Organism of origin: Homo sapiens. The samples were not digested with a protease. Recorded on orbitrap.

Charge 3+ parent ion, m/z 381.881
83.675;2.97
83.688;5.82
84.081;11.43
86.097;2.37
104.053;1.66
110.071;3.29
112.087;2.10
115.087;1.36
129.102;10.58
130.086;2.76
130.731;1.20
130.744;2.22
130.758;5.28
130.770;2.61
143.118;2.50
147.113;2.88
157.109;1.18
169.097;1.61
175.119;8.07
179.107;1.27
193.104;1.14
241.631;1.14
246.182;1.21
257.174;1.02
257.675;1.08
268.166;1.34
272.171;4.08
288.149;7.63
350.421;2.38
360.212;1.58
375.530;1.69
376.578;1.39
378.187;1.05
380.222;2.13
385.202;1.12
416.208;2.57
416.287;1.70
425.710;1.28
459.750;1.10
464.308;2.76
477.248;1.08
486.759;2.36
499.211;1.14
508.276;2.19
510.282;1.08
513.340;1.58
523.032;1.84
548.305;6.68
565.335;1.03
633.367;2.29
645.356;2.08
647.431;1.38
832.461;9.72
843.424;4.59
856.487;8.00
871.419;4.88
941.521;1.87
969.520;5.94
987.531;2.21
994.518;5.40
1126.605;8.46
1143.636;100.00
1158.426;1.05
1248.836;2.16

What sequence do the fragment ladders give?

The precursor, m/z 381.881 with charge state 3+, has neutral mass 1142.621 Da.

Start at 19.018 (water plus a proton) and follow the y series from the C-terminus:
y1 175.119: +156.101 = R
y(n) 565.335: +390.216 = a stretch that the mass alone does not identify
y(n) 856.487: +291.152 = a mass that would fit K + Y
y(n) 987.531: +131.044 = M
MH+ exceeds the last y ion by 156.10, corresponding to R

b ladder, starting at 1.007 for a proton, read from the N-terminus:
b2 288.149: +287.142 = a mass that would fit M + R, or T + W
b3 385.202: +97.053 = P
b(n) 832.461: +447.259 = a stretch that the mass alone does not identify
b(n) 969.520: +137.059 = H
Gap from the last b ion to MH+ - H2O: 156.10 = R

Across the two ladders, b 385.202 to the complement of y 565.335: 194.10 = a mass that would fit G + H, or P + P
Across the two ladders, b 832.461 to the complement of y 565.335: 253.16 = a mass that would fit P + R

Partial sequence: RMP<194.10><253.16>HR.

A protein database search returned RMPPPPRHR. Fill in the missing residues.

The gap of 194.10 is PP, calculated 194.106.
The gap of 253.16 is PR, calculated 253.154.
Its calculated mass is 1142.624 Da, and the precursor gives 1142.621.

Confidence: near certain
Matched peaks:
mz,ion
104.05,imm(M)
110.07,imm(H)
112.09,imm(R-NH3)
157.11,y1-H2O
175.12,y1
193.10,b3^2+
241.63,b4^2+
288.15,b2
380.22,y6^2+
385.20,b3
548.31,y4-NH3
565.34,y4
645.36,y5-NH3
832.46,b7
856.49,y7
941.52,a8
969.52,b8
987.53,y8
1143.64,parent